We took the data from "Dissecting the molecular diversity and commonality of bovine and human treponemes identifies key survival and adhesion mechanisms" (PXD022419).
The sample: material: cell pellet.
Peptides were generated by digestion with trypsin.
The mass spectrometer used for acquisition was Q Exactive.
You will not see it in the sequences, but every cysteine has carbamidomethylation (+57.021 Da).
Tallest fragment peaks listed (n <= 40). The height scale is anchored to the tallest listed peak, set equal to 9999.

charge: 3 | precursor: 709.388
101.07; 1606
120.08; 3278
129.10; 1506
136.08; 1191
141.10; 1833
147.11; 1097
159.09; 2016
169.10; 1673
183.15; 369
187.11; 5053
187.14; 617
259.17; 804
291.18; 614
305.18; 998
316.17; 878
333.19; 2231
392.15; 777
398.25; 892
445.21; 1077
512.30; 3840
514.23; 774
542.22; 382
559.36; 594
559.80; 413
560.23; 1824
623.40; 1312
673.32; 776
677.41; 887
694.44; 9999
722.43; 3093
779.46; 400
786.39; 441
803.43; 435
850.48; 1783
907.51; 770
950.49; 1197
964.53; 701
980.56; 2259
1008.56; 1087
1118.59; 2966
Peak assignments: 147.11 (y1); 333.19 (y2); 559.36 (y4); 803.43 (y6); 950.49 (y7); 1118.59 (y9); 559.80 (y9++); 398.25 (b4); 512.30 (b5); 305.18 (b6++); 722.43 (b7); 850.48 (b8); 907.51 (b9); 1008.56 (b10); 129.10 (y1-H2O); 316.17 (y2-NH3); 786.39 (y6-NH3); 101.07 (a2); 694.44 (a7); 980.56 (a10); 141.10 (internal PA-CO); 169.10 (internal PA); 392.15 (internal FED); 445.21 (internal PAFE); 560.23 (internal PAFED); 673.32 (internal PAFEDL); 120.08 (imm F); 159.09 (imm W)
Assignment: AGLRNPLQGTPAFEDLLWK
Reliability: almost certain
Mods: none | Chemical formula: C98H152N26O27 | Calculated monoisotopic mass: 2125.1320 Da | Share of listed intensity explained: 80% | Bonds covered: 12 of 18 | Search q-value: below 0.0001 | Precursor neutral mass: 2125.142 Da